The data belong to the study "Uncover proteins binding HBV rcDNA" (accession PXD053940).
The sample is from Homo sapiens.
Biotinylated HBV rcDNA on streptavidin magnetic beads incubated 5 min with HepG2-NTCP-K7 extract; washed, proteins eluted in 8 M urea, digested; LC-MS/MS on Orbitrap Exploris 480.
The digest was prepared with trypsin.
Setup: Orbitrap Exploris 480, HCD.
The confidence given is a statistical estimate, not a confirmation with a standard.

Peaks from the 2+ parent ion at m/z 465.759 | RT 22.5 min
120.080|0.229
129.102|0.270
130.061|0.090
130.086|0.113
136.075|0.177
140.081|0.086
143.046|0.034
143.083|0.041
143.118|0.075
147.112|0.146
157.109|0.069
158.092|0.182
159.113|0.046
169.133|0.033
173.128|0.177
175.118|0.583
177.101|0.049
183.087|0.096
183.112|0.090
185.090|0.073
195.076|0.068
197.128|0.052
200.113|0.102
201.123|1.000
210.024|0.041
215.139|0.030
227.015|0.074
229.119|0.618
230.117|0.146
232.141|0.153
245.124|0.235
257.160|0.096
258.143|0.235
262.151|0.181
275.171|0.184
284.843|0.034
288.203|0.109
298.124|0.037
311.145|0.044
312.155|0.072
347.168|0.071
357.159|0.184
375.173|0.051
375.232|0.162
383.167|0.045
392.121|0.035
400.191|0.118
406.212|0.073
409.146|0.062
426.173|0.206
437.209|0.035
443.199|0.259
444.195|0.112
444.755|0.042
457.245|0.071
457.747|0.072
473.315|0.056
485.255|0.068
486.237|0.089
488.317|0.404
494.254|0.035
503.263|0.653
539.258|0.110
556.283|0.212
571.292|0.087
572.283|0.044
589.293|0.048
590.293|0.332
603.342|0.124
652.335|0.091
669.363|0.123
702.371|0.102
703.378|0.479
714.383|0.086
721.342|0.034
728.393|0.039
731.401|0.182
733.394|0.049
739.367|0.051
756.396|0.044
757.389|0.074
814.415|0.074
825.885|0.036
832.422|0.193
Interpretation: (+43.01)-RQDLLSR, strong, 90%
Mods: carbamylation on the N-terminus
Explained intensity: 31%
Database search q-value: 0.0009
Protein match: Epiplakin (EPPK1, P58107)
Species: Homo sapiens
Precursor neutral mass: 929.503 Da
Residues whose order the peaks leave open: none
Fragment assignments:
- y1 +R, 175.118
- y2 +S, 262.151
- y3 +L, 375.232
- y4 +L, 488.317
- y5 +D, 603.342
- y6 +Q, 731.401
- b1 +(+43.01)-R, 200.113
- b3 +QD, 443.199
- b4 +L, 556.283
- b5 +L, 669.363
- b6 +S, 756.396
- y1-18, 157.109
- y1-17, 158.092
- y2-17, 245.124
- y6-17, 714.383
- b2-17, 311.145
- b3-17, 426.173
- b4-17, 539.258
- b5-17, 652.335
- b6-17, 739.367
- p-17^2+, 457.245
- p-17^2+ 13C, 457.747